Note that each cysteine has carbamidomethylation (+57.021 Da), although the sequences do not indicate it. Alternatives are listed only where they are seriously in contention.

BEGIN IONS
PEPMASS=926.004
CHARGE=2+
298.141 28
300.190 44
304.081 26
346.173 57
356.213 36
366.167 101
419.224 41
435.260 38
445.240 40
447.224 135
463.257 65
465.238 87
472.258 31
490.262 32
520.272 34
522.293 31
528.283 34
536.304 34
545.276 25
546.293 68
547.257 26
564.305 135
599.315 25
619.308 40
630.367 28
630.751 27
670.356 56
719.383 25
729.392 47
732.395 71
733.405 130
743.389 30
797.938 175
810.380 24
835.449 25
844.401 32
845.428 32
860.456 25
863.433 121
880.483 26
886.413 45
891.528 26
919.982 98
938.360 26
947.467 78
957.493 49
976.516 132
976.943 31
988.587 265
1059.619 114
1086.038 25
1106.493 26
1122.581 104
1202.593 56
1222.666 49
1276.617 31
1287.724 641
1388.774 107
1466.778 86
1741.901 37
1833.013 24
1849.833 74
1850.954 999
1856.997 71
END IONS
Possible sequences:
* VVTYTPMAPGNYLIAIK	90%
Formula: C87H139N19O23S
Calculated monoisotopic mass: 1850.0012 Da
Intensity explained: 37%
Bond coverage: 6 of 16
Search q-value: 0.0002
Source protein: Filamin-C (FLNC, Q14315)
Position in protein: 2560-2576
Taxon: Homo sapiens
Neutral mass: 1849.993 Da
Termini: one end was not made by the enzyme
Fragment matches:
891.528  y8
988.587  y9
1059.619  y10
1287.724  y12
1388.774  y13
300.190  b3
463.257  b4
564.305  b5
863.433  b8
445.240  b4-18
546.293  b5-18
845.428  b8-18
1276.617  b12-18
435.260  a4
366.167  internal TYT
465.238  internal VTYT
545.276  internal PGNYL

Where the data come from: Sample from Homo sapiens. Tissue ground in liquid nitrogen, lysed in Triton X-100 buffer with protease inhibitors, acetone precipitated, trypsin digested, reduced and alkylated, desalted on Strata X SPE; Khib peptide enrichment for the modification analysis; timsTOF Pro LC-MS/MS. Proteolytic enzyme: trypsin. Which instrument? timsTOF Pro. Fragments with a clear isotope pattern were recalculated as singly charged ions.